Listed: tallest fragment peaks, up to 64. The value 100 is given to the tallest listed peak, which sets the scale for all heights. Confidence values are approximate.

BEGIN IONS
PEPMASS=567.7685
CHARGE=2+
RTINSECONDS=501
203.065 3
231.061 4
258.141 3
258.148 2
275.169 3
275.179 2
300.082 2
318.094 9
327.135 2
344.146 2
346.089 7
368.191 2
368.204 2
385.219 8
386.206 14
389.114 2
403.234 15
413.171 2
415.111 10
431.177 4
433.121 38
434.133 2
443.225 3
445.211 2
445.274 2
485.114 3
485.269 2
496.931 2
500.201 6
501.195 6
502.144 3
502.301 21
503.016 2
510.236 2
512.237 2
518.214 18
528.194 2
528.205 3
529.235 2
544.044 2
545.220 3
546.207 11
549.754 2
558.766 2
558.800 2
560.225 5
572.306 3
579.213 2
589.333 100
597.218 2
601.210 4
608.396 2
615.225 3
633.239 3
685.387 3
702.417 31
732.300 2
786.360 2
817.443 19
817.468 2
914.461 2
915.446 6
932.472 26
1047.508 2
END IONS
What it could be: {"SDDDLSVQQK": "99%"}
Mods: none; Calculated mass: 1133.5200 Da; Precursor error: +2.1 ppm; Explained intensity: 83%; Backbone bonds with an ion: 8 of 9; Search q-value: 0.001
What each peak is:
  203.065 b(2)
  231.061 internal DD
  258.148 y(2)-NH3
  275.169 y(2)
  300.082 b(3)-H2O
  318.094 b(3)
  344.146 internal DDL
  346.089 internal DDD
  385.219 y(3)-H2O
  386.206 y(3)-NH3
  403.234 y(3)
  415.111 b(4)-H2O
  431.177 internal DDLS
  433.121 b(4)
  443.225 internal SVQQ
  485.269 y(4)-NH3
  502.301 y(4)
  518.214 a(5)
  528.194 b(5)-H2O
  546.207 b(5)
  558.766 precursor-H2O++
  572.306 y(5)-NH3
  589.333 y(5)
  615.225 b(6)-H2O
  633.239 b(6)
  685.387 y(6)-NH3
  702.417 y(6)
  732.300 b(7)
  817.443 y(7)
  914.461 y(8)-H2O
  915.446 y(8)-NH3
  932.472 y(8)
  1047.508 y(9)

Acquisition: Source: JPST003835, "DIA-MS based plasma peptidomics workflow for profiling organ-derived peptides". Sample: Mus musculus. Conditions of this sample: material: muscle; extract: endogenous peptide extract. Undigested sample; no protease applied. MS instrument: timsTOF HT.